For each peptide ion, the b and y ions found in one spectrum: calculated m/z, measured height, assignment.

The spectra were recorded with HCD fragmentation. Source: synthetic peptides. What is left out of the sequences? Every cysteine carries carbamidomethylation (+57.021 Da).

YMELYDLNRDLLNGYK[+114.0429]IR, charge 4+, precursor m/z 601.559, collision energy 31
175.1190 26 y1
265.6741 5 y3²⁺
288.2030 44 y2
295.1111 54 b2
347.2057 16 y4²⁺
375.7165 15 y5²⁺
424.1537 39 b3
432.7379 17 y6²⁺
489.2800 4 y7²⁺
530.3409 86 y3
537.2377 14 b4
622.9989 5 y14³⁺
657.2952 21 b10²⁺
660.6935 3 y15³⁺
681.3860 7 y10²⁺
693.4042 31 y4
703.7078 3 y16³⁺
713.8372 5 b11²⁺
738.4075 28 y11²⁺
750.4257 69 y5
794.9495 35 y12²⁺
852.4630 74 y13²⁺
855.9114 3 b14²⁺
864.4686 73 y6
933.9947 100 y14²⁺
977.5527 10 y7
990.5367 29 y15²⁺
1055.0580 6 y16²⁺
1313.5830 4 b10
1426.6671 3 b11

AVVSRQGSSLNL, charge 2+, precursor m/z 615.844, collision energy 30
132.1019 100 y1
171.1128 94 b2
246.1448 79 y2
270.1812 15 b3
513.3143 21 b5
530.7909 9 y10²⁺
550.2964 27 b11²⁺
590.3144 8 y6
641.3729 11 b6
698.3944 16 b7
785.4265 29 b8
872.4584 62 b9
961.5061 37 y9
985.5425 83 b10
1060.5746 46 y10
1099.5854 21 b11

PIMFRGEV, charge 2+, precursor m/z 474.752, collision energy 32
118.0863 2 y1
211.1441 15 b2
416.2127 1 b7²⁺
460.2514 2 y4
607.3198 15 y5
738.3604 100 y6
831.4182 2 b7
851.4444 43 y7

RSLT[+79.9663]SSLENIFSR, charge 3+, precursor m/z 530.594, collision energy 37
175.1190 33 y1
244.1404 4 b2
262.1510 32 y2
357.2245 13 b3
409.2194 100 y3
522.3035 36 y4
625.2705 6 b5
636.3464 90 y5
712.3026 18 b6
765.3890 69 y6
825.3866 8 b7
878.4730 11 y7
954.4292 10 b8
1068.4722 10 b9

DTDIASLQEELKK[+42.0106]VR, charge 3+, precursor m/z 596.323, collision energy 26
175.1190 3 y1
217.0819 11 b2
332.1089 28 b3
444.2929 3 y3
445.1929 5 b4
516.2300 2 b5
536.3115 6 y8²⁺
572.3879 2 y4
592.8535 9 y9²⁺
636.3695 42 y10²⁺
671.8881 100 y11²⁺
685.4719 2 y5
728.4301 27 y12²⁺
785.9436 50 y13²⁺
814.5145 1 y6
943.5571 5 y7
1071.6157 3 y8

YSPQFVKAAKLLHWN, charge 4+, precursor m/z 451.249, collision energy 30
133.0608 18 y1
251.1026 30 b2
319.1401 24 y2
341.6872 2 y5²⁺
405.7347 2 y6²⁺
441.2532 2 y7²⁺
442.9276 2 y11³⁺
456.1990 15 y3
476.7718 6 y8²⁺
517.9647 100 y13³⁺
540.8193 11 y9²⁺
546.9753 14 y14³⁺
557.3120 3 b14³⁺
569.2831 9 y4
590.3535 8 y10²⁺
663.8877 27 y11²⁺
682.3671 10 y5
727.9170 19 y12²⁺
742.4246 4 b13²⁺
810.4621 7 y6
881.4992 5 y7
952.5363 7 y8
1080.6312 3 y9

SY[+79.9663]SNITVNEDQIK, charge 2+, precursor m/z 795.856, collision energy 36
147.1128 8 y1
260.1969 8 y2
331.0690 100 b2
388.2554 12 y3
418.1010 27 b3
503.2824 20 y4
532.1439 22 b4
632.3250 12 y5
645.2280 12 b5
746.3679 41 y6
845.4363 24 y7
946.4840 63 y8
1059.5681 11 y9
1173.6110 4 y10
1260.6431 8 y11

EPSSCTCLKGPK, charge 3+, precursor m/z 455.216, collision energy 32
147.1128 25 y1
227.1026 2 b2
244.1656 18 y2
301.1870 69 y3
351.7020 10 y6²⁺
402.2258 35 y7²⁺
429.2820 25 y4
482.2411 100 y8²⁺
525.7571 84 y9²⁺
542.3661 31 y5
569.2732 89 y10²⁺
617.7996 4 y11²⁺
702.3967 49 y6
803.4444 77 y7
963.4750 24 y8